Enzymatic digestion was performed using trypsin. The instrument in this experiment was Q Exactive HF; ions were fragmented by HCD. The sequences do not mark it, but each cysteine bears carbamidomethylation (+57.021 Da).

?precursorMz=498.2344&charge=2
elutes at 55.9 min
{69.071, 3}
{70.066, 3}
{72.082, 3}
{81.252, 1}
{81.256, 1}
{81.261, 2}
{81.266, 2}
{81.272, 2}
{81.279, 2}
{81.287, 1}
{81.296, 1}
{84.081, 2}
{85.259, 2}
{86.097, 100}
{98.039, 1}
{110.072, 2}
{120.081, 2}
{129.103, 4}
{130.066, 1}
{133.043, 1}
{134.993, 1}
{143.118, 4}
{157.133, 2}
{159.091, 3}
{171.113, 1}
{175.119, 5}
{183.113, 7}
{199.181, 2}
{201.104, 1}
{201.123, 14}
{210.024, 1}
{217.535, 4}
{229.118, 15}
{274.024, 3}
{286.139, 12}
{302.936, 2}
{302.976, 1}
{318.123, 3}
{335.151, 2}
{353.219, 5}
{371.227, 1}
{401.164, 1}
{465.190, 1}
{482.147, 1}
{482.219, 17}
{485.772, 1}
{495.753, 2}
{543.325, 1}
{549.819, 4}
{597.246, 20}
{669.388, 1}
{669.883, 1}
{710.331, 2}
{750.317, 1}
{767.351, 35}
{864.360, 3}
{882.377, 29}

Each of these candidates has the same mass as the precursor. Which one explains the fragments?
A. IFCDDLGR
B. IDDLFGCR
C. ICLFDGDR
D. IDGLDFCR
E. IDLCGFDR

Pick D, IDGLDFCR.

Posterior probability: 99%
Peak labels: Imm-L/I = 86.097, Imm-F = 120.081, Imm-C(cam) = 133.043, int(GL-28) = 143.118, int(GL) = 171.113, y1 = 175.119, a2 = 201.123, b2 = 229.118, b3 = 286.139, y2-17 = 318.123, y2 = 335.151, int(DGLD) = 401.164, y3-17 = 465.190, y3 = 482.219, y4 = 597.246, y5 = 710.331, y6 = 767.351, y7-18 = 864.360, y7 = 882.377